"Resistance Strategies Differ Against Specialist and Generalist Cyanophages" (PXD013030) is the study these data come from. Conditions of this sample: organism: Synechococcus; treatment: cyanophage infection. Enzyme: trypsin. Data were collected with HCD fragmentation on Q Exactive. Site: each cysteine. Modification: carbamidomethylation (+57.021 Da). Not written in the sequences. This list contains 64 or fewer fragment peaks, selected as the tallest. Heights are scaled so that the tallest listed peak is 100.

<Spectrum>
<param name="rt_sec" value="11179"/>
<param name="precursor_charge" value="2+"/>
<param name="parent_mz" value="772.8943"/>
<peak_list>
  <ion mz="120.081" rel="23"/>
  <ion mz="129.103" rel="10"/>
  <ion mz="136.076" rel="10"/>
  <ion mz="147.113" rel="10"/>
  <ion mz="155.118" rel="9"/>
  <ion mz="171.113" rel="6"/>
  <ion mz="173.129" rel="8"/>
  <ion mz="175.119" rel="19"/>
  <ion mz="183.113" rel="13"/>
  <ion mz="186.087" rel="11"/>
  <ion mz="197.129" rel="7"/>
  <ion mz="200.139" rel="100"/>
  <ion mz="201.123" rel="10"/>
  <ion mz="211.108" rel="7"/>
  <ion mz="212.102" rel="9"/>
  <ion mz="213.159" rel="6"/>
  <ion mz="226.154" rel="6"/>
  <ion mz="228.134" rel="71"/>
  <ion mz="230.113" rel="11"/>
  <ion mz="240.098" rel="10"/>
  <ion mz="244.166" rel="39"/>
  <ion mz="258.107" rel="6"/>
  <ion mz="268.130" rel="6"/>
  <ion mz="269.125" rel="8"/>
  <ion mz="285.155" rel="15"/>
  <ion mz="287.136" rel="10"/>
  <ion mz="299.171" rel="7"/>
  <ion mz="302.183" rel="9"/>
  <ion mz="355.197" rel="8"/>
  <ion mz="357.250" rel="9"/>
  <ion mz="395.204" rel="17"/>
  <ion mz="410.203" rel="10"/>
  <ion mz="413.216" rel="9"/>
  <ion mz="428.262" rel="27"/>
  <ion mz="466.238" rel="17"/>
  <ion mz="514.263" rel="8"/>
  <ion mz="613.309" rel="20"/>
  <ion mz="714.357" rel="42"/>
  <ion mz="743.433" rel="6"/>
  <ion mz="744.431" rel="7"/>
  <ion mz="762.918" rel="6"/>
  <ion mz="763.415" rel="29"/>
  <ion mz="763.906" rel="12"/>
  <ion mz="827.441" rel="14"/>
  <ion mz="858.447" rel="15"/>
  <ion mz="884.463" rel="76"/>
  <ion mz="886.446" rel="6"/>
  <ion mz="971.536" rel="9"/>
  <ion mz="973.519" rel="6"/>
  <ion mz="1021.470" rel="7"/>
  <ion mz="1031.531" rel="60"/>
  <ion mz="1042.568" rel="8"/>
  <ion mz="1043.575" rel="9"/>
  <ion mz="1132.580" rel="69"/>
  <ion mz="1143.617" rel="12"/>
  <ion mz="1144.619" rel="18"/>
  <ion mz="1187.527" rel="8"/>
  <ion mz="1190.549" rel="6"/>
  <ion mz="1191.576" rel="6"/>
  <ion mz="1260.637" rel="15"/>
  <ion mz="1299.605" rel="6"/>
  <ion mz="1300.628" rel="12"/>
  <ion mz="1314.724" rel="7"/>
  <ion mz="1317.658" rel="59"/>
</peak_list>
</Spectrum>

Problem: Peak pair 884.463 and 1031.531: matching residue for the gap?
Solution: Observed difference: 147.068. Matching residue: phenylalanine (F). Residue mass: 147.068.

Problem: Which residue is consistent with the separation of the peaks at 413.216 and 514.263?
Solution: Gap: 101.047 | Match: threonine (T) | Residue mass: 101.048

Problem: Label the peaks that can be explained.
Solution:
* 175.12 = y1 +R
* 395.20 = y3 +GY
* 466.24 = y4 +A
* 613.31 = y5 +F
* 714.36 = y6 +T
* 827.44 = y7 +L
* 884.46 = y8 +G
* 1031.53 = y9 +F
* 1132.58 = y10 +T
* 1260.64 = y11 +Q
* 1317.66 = y12 +G
* 228.13 = b2 +NL
* 285.16 = b3 +G
* 413.22 = b4 +Q
* 514.26 = b5 +T
* 1300.63 = y12-NH3
* 211.11 = b2-NH3
* 268.13 = b3-NH3
* 200.14 = a2
* 171.11 = internal LG
* 186.09 = internal GQ
* 212.10 = internal QT-H2O
* 230.11 = internal QT
* 269.13 = internal GQT-H2O
* 287.14 = internal GQT
* 299.17 = internal LGQ
* 120.08 = imm. F
* 136.08 = imm. Y

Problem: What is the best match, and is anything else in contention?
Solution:
  NLGQTFGLTFAGYR (high, 99%)

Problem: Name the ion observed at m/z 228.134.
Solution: m/z: 228.134 | Ion: b2 | Description: the first 2 residues (NL), charge 1+

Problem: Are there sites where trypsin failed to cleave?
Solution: No missed sites.